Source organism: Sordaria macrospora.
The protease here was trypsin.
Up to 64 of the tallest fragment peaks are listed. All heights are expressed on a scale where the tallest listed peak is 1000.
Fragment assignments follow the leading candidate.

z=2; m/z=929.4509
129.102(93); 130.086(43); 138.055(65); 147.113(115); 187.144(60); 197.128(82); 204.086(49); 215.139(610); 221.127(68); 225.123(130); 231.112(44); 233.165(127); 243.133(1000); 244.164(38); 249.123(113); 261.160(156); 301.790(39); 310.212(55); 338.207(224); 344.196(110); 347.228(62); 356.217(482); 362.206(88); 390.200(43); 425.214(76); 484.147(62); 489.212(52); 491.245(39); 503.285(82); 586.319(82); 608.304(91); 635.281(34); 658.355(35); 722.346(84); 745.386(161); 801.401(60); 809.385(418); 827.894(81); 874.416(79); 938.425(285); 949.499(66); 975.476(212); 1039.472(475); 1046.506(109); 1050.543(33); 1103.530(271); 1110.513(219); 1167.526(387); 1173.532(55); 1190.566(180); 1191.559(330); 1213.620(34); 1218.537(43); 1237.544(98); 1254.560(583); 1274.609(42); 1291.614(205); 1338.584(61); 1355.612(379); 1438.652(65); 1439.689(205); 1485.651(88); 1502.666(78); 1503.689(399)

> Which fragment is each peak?
147.113 y1 +K
347.228 y3 +SI
608.304 y5 +NM[Oxidation]
722.346 y6 +N
809.385 y7 +S
938.425 y8 +E
1039.472 y9 +T
1110.513 y10 +A
1167.526 y11 +G
1254.560 y12 +S
1355.612 y13 +T
1502.666 y14 +F
243.133 b2 +EI
356.217 b3 +I
503.285 b4 +F
129.102 y1-H2O
130.086 y1-NH3
658.355 y6-CH4SO
745.386 y7-CH4SO
975.476 y9-CH4SO
1046.506 y10-CH4SO
1103.530 y11-CH4SO
1190.566 y12-CH4SO
1237.544 y12-NH3
1291.614 y13-CH4SO
1338.584 y13-NH3
1485.651 y14-NH3
225.123 b2-H2O
338.207 b3-H2O
586.319 b5-H2O
801.401 b8-H2O
215.139 a2
221.127 int(FT-CO)
231.112 int(FT-H2O)
233.165 int(IF-CO)
249.123 int(FT)
261.160 int(IF)
344.196 int(IFT-H2O)
362.206 int(IFT)

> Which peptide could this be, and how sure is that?
EIIFTSGATESNNM[Oxidation]SIK (very high)